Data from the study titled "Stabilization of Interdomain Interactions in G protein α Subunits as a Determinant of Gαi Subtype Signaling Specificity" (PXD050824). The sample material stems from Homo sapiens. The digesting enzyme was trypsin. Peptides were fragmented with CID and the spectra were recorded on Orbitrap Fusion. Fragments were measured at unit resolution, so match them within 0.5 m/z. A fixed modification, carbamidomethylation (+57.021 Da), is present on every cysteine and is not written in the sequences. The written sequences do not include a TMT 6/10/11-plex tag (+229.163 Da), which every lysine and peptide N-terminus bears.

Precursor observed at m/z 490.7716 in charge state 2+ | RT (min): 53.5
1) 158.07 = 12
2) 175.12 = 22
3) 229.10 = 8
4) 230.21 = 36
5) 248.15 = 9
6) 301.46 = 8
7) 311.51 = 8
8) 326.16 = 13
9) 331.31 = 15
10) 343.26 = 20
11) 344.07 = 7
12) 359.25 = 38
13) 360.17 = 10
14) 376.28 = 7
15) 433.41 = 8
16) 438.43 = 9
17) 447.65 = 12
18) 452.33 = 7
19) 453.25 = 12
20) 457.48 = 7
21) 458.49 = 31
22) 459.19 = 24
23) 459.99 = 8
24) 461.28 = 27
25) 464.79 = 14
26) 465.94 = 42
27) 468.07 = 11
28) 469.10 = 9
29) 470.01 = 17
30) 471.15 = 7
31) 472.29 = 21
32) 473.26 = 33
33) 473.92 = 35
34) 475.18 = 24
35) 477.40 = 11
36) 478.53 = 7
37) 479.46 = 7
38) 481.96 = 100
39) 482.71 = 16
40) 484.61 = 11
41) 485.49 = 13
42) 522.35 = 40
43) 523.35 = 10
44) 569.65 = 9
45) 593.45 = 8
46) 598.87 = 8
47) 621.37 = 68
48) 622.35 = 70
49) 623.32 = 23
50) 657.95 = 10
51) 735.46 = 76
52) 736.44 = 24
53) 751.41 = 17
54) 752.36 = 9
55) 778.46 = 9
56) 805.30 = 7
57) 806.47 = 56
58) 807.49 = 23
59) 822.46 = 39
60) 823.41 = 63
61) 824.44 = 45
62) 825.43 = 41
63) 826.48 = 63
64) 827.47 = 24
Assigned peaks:
175.12,y(1) +R
360.17,y(4) +GGA
475.18,y(5) +D
343.26,b(1) +I
621.37,b(3) +YD
735.46,b(5) +GG
806.47,b(6) +A
158.07,y(1)-NH3
593.45,a(3)
778.46,a(6)
481.96,precursor-H2O²⁺
736.44,b(5) iso1
807.49,b(6) iso1
Possible sequences:
1. IYDGGAR - 90%
Modifications: only the fixed ones
Formula: C40[13C]4H70N11[15N]O13
Mass error: -0.3 ppm
Source protein: Claudin-18 (CLDN18, P56856)
Organism: Homo sapiens
Measured neutral mass: 979.529 Da